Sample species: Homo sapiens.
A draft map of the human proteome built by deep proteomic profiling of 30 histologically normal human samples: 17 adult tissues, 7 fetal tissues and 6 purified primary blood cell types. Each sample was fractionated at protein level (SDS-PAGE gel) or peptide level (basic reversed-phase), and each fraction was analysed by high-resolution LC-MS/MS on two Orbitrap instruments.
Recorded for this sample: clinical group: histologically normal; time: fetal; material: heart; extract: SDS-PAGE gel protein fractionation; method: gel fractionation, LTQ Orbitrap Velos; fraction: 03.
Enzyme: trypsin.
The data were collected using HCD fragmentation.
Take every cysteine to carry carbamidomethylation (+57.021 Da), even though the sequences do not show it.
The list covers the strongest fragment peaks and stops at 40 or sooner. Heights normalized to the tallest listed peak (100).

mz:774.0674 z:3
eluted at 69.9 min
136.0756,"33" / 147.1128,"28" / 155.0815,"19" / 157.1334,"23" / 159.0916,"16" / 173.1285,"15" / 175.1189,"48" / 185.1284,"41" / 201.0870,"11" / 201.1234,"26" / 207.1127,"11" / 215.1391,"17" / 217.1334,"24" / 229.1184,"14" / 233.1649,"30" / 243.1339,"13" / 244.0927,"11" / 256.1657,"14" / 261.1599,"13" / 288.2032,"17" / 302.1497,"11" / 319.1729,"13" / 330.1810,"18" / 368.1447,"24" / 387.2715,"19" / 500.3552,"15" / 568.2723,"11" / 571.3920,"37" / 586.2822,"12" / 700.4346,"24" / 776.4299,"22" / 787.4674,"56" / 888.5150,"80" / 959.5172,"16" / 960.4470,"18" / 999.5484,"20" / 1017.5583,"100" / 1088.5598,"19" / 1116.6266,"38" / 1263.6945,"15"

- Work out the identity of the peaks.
  - y1, 175.12
- y2, 288.20
- y3, 387.27
- y4, 500.36
- y5, 571.39
- y6, 700.43
- y7, 787.47
- y8, 888.52
- y9, 1017.56
- y10, 1116.63
- y11, 1263.69
- b2, 185.13
- b3, 256.17
- b6, 586.28
- b10, 960.45
- y9-H2O, 999.55
- b6-H2O, 568.27
- a2, 157.13
- int GP, 155.08
- int SI-CO, 173.13
- int AE, 201.09
- int SI, 201.12
- int VE, 229.12
- int EN, 244.09
- int GPF, 302.15

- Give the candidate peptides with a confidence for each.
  {"IAAENSIGM[Oxidation]GPFVETSEALVIR": 0.99}

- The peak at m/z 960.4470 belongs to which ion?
  m/z 960.4470 is assigned as b10, that is, the first 10 residues (IAAENSIGMG), charge 1+.

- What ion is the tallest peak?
  That's y9 at m/z 1017.5583, in other words the last 9 residues (ETSEALVIR), charge 1+.

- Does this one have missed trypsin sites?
  It has none.

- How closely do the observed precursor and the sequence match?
  The calculated m/z comes out at 774.0666, for an error of +1.0 ppm.